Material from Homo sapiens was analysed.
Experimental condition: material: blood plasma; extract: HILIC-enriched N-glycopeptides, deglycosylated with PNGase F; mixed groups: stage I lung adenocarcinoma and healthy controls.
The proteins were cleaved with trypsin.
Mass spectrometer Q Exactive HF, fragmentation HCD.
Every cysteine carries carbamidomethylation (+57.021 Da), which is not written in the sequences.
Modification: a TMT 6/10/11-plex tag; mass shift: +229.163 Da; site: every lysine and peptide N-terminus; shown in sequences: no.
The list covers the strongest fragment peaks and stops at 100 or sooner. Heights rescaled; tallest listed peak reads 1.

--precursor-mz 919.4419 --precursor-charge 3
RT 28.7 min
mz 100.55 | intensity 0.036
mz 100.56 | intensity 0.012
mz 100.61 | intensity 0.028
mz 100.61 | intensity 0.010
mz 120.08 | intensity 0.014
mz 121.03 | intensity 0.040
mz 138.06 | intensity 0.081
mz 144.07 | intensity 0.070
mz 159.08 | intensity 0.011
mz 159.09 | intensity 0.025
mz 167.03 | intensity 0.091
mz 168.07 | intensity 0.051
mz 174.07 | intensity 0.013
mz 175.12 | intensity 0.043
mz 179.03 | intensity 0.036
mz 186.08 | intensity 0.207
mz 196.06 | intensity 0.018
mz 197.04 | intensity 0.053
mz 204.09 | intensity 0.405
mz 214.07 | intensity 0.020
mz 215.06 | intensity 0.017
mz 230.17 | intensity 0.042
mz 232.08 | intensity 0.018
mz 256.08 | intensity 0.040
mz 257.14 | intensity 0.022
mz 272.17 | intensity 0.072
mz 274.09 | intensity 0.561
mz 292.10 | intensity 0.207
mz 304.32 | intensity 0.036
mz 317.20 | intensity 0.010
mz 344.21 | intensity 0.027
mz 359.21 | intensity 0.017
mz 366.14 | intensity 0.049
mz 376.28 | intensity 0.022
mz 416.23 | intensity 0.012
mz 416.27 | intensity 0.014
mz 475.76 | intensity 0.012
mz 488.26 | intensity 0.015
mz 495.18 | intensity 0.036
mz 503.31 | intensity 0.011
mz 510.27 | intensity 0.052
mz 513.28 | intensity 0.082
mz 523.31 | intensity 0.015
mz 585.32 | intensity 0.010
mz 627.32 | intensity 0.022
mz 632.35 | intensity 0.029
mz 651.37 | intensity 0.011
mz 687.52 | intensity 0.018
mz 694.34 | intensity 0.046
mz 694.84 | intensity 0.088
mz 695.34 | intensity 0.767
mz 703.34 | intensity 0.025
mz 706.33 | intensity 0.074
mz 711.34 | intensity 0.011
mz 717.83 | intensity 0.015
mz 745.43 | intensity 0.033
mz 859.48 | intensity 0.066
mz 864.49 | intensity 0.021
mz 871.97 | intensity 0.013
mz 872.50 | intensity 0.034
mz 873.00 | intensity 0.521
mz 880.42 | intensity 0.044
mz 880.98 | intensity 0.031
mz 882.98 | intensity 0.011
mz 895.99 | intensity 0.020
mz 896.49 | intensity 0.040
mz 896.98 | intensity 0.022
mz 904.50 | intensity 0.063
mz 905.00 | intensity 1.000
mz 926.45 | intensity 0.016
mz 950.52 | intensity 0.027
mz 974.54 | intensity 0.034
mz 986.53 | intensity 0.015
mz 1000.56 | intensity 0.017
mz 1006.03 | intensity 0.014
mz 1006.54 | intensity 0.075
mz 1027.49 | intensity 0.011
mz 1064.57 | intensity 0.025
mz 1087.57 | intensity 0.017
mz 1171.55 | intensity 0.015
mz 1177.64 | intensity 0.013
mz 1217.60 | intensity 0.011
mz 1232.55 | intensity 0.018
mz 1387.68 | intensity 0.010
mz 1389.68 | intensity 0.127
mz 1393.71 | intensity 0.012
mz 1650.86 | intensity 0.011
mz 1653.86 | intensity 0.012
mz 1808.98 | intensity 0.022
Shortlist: {"SVSEINPTTQM(ox)K plus O-linked sugar of composition HexNAc1Hex1NeuAc2 (+947.323 Da), site not determined": "90%"}
Neutral mass: 2755.304 Da
Marked peaks:
m/z 905.00: Y0++
m/z 274.09: NeuAc-H2O
m/z 204.09: HexNAc
m/z 186.08: HexNAc-H2O
m/z 292.10: NeuAc
m/z 138.06: HexNAc fragment
m/z 1006.54: Y1++
m/z 144.07: HexNAc fragment
m/z 859.48: b6
m/z 168.07: HexNAc-2H2O
m/z 366.14: HexHexNAc
m/z 230.17: cleaved tag
m/z 745.43: b5
m/z 632.35: b4
m/z 950.52: y6
m/z 1064.57: y7
m/z 1808.98: Y0
m/z 376.28: y1
m/z 523.31: y2
m/z 416.27: b2
m/z 1177.64: y8
m/z 475.76: y6++
m/z 503.31: b3
m/z 651.37: y3
m/z 317.20: b1